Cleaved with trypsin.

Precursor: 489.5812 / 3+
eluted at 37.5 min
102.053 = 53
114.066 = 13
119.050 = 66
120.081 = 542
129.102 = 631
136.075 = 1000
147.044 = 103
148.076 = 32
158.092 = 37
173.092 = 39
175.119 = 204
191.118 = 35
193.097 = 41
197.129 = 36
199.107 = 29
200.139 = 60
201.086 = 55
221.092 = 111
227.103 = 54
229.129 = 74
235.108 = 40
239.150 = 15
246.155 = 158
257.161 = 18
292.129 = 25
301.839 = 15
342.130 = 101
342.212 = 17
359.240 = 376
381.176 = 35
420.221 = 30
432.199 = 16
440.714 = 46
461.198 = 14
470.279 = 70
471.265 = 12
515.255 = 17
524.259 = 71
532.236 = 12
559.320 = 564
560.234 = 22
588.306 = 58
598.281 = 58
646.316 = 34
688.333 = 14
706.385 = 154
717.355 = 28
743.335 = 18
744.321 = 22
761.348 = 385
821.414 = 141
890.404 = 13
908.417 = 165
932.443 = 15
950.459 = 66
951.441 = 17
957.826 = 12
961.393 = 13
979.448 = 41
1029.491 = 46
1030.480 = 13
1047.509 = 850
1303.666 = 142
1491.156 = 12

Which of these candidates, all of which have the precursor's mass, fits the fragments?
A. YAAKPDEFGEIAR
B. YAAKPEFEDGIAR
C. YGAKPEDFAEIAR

C (YGAKPEDFAEIAR).

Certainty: confident, 99%
Fragment matches:
F immonium	120.081
Y immonium	136.075
y1-NH3	158.092
internal-AE-CO	173.092
y1	175.119
a2	193.097
internal-PE-CO	199.107
internal-AK	200.139
internal-AE	201.086
b2	221.092
internal-PE	227.103
y2-NH3	229.129
y2	246.155
internal-GAK	257.161
b3	292.129
internal-PED	342.130
y3-NH3	342.212
y3	359.240
b7 2+	381.176
b4	420.221
y9-H2O 2+	515.255
y9 2+	524.259
y5	559.320
internal-PEDFA	560.234
y10 2+	588.306
b6	646.316
y6	706.385
b7-H2O	743.335
b7-NH3	744.321
b7	761.348
y7	821.414
b8-H2O	890.404
b8	908.417
y8-H2O	932.443
y8	950.459
b9	979.448
y9-H2O	1029.491
y9-NH3	1030.480
y9	1047.509
y12	1303.666